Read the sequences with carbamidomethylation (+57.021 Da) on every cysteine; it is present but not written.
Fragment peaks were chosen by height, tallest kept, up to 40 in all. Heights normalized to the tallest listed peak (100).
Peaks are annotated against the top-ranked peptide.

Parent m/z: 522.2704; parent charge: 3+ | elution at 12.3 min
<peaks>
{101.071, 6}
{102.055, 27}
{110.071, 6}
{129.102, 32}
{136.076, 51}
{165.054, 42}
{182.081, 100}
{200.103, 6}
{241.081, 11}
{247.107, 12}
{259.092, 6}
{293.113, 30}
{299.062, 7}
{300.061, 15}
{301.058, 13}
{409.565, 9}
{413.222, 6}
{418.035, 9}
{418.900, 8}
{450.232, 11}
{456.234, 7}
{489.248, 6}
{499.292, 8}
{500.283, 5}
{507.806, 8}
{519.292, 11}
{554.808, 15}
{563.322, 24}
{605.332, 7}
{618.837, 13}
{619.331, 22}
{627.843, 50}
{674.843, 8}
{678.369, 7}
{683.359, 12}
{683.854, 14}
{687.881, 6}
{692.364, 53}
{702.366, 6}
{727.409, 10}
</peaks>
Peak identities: 182.08 -> y1, 500.28 -> b5, 727.41 -> b7, 499.29 -> b10 2+, 563.32 -> b11 2+, 627.84 -> b12 2+, 692.36 -> b13 2+, 293.11 -> y2-H2O, 554.81 -> b11-NH3 2+, 618.84 -> b12-H2O 2+, 619.33 -> b12-NH3 2+, 683.36 -> b13-H2O 2+, 683.85 -> b13-NH3 2+, 200.10 -> int(AQ), 241.08 -> int(EE-H2O), 259.09 -> int(EE), 101.07 -> imm. Q, 102.06 -> imm. E, 136.08 -> imm. Y
Sequence: GGKKENLKAAQEEY (fairly high)
Modifications: none; Theoretical neutral mass: 1563.7893 Da; Precursor mass error: +0.1 ppm; Matched intensity: 66%; Bonds covered: 6 of 13; Protein's organism: Homo sapiens; Neutral mass: 1563.789 Da; Order not shown by the fragments: G1-E5, N6-L7, K8-A10

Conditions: Source organism: Homo sapiens. Experimental condition: material: sperm; extract: acid-extracted protamines, gel bands of protamine 1 and 2. The proteins were cleaved with chymotrypsin. Tandem mass spectra were obtained on Orbitrap Fusion Lumos.